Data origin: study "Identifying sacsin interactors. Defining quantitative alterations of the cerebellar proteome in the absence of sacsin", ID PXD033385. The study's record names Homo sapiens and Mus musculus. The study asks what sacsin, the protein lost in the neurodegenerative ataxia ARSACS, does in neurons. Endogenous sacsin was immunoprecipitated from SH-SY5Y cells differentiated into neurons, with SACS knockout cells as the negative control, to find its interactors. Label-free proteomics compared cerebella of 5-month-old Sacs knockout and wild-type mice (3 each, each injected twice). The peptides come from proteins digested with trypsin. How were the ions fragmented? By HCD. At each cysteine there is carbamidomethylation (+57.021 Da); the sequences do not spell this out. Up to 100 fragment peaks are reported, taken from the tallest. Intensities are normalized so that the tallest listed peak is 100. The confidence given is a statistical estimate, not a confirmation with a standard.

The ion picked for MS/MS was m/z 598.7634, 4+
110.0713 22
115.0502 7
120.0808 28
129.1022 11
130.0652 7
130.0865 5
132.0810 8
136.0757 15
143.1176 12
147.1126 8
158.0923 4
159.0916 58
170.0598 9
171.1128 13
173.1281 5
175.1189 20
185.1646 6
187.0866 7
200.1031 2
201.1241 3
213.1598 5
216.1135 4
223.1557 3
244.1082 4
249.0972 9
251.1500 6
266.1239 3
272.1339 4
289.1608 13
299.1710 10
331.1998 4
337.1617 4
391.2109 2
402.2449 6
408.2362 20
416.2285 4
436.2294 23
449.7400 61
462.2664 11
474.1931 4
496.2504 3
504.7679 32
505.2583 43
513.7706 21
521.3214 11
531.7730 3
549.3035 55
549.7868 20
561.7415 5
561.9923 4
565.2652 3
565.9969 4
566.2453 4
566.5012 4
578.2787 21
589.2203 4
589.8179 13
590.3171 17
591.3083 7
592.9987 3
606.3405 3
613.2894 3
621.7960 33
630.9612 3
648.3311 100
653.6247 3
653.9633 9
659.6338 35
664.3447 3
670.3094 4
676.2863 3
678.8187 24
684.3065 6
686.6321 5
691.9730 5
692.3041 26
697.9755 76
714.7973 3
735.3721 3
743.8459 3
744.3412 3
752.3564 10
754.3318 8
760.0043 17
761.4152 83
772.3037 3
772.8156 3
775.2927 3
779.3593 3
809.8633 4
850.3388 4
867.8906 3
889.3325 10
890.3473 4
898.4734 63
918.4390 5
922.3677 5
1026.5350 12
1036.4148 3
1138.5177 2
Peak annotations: 115.05 = b(2) | 120.08 = imm. F | 136.08 = imm. Y | 158.09 = y(1)-NH3 | 159.09 = imm. W | 175.12 = y(1) | 272.13 = y(3)-NH3 | 289.16 = y(3) | 402.24 = y(4) | 474.19 = internal DSRD | 549.30 = y(5) | 578.28 = y(10)^2 | 613.29 = y(11)-NH3^2 | 621.80 = y(11)^2 | 659.63 = y(17)^3 | 664.34 = y(6) | 670.31 = y(12)-NH3^2 | 678.82 = y(12)^2 | 697.98 = y(18)^3 | 743.85 = y(13)-NH3^2 | 744.34 = y(13)-NH3^2 iso1 | 752.36 = y(13)^2 | 760.00 = y(19)^3 | 779.36 = y(7) | 809.86 = y(14)^2 | 889.33 = b(8) | 918.44 = y(8)-NH3 | 922.37 = b(16)^2 | 1036.41 = b(9) | 1138.52 = y(10)-NH3
Rank 1: GGWDSRDDFNSGYRDDFLGGR
Match confidence: 99%
Chemical formula: C102H142N32O36; Calculated monoisotopic mass: 2391.0264 Da; Share of listed intensity explained: 36%; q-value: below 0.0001; Protein match: Eukaryotic translation initiation factor 4H (Eif4h, Q9WUK2); Location: 146-166; Species: Mus musculus; Observed mass: 2391.024 Da; Residues the ladder does not order: S5-D7, G12-R14